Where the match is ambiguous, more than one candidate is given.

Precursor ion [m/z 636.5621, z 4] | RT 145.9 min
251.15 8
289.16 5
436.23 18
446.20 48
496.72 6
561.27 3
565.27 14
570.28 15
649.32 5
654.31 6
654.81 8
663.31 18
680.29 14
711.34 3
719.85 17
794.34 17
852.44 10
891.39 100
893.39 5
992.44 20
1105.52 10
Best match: IHKNDAATSNSWLLTPNDEFGGR
Match probability: 99%
Alternatives: none in contention
PTMs: none; Precursor error: -0.3 ppm; Share of listed intensity explained: 94%; Backbone bonds with an ion: 11 of 22; Protein: Uncharacterized protein (PP_5488, A0A140FW42); Observed mass: 2542.219 Da; Residues whose order the peaks leave open: I1-H2, K3-S11, G21-R23
Peak identities: 251.15 -> b2+, 289.16 -> y3+, 436.23 -> y4+, 446.20 -> y8++, 496.72 -> y9++, 561.27 -> b11-H2O++, 565.27 -> y5+, 570.28 -> b11++, 654.31 -> b12-H2O++, 654.81 -> b12-NH3++, 663.31 -> b12++, 680.29 -> y6+, 711.34 -> b13-NH3++, 719.85 -> b13++, 794.34 -> y7+, 891.39 -> y8+, 992.44 -> y9+, 1105.52 -> y10+

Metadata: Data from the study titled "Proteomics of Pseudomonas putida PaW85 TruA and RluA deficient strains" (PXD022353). The sample was prepared from Pseudomonas putida KT2440. Conditions of this sample: strain: PaW85 (KT2440 isogenic); material: whole cells; genotype: wild type; medium: M9 glucose + casamino acids; time: mid-log phase. Enzymatic digestion was performed using trypsin. MS used: LTQ Orbitrap XL.